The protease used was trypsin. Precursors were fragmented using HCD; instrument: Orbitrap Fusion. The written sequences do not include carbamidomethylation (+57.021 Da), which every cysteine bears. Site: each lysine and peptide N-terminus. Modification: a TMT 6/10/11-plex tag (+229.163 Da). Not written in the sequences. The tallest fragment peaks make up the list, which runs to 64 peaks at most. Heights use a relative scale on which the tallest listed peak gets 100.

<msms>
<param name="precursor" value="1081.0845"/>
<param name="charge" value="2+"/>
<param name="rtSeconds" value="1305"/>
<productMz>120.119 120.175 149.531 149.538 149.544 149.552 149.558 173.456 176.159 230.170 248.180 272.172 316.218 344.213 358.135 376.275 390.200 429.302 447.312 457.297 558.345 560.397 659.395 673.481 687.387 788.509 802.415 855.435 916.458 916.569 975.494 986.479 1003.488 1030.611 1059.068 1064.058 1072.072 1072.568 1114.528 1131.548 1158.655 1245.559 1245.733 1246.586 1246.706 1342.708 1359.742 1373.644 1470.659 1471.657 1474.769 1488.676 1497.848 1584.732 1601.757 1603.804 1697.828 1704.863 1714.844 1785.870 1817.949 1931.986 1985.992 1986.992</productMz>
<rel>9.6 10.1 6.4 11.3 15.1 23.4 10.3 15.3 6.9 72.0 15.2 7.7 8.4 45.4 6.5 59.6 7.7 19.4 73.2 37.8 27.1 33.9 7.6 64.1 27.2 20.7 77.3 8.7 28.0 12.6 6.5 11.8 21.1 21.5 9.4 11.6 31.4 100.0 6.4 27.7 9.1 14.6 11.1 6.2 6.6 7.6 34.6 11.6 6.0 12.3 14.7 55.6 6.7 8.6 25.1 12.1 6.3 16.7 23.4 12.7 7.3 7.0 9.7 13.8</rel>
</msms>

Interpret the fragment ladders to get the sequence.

From precursor m/z 1081.0845 and charge 2+, the neutral mass comes to 2160.154 Da.

The y series is read from the C-terminus and starts from water plus a proton (19.018):
y1 376.275: +357.257 = K(+229.16)
y2 447.312: +71.037 = A
y3 560.397: +113.085 = L/I
y4 673.481: +113.084 = L/I
y5 788.509: +115.028 = D
y6 916.569: +128.060 = Q
y7 1030.611: +114.042 = N
y? 1359.742: +329.131 = a gap, not read here
y? 1474.769: +115.027 = D
y? 1603.804: +129.035 = E
y? 1704.863: +101.059 = T
y? 1817.949: +113.086 = L/I
Remainder from the last y ion to MH+: 343.21 = N with the terminal +229.16

b series, N-terminal residue first, counted from a proton (1.007):
b1 344.213: +343.206 = N with the terminal +229.16
b2 457.297: +113.084 = L/I
b3 558.345: +101.048 = T
b4 687.387: +129.042 = E
b5 802.415: +115.028 = D
b6 916.458: +114.043 = N
b7 1003.488: +87.030 = S
b8 1131.548: +128.060 = Q
b10 1373.644: +242.096 = a mass that would fit N + Q
b11 1488.676: +115.032 = D
b12 1601.757: +113.081 = L/I
b13 1714.844: +113.087 = L/I
b14 1785.870: +71.026 = A
Final b -> MH+ less water: 357.28 = K(+229.16)

NLTEDNSQNQDLIAK matches; calculated mass 2160.143 Da. The mass differences alone cannot distinguish L from I.

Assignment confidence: 0.99
Assigned peaks:
  1072.568 prec-NH3++
  802.415 b5+
  447.312 y2+
  230.170 intact tag
  673.481 y4+
  376.275 y1+
  1488.676 b11+
  344.213 b1+
  457.297 b2+
  1359.742 y10+
  560.397 y3+
  1072.072 prec-H2O++
  916.458 b6+
  1131.548 b8+
  687.387 b4+
  558.345 b3+
  1601.757 b12+
  1714.844 b13+
  1030.611 y7+
  1003.488 b7+
  788.509 y5+
  429.302 a2+
  1704.863 y13+
  1474.769 y11+
  1785.870 b14+
  916.569 y6+
  1471.657 b11-NH3+
  1603.804 y12+
  1373.644 b10+
  1584.732 b12-NH3+
  316.218 a1+
  659.395 a4+
  1342.708 y10-NH3+
  1817.949 y14+
  358.135 internal NQD
  975.494 a7+
  1114.528 b8-NH3+
  1697.828 b13-NH3+
  1470.659 b11-H2O+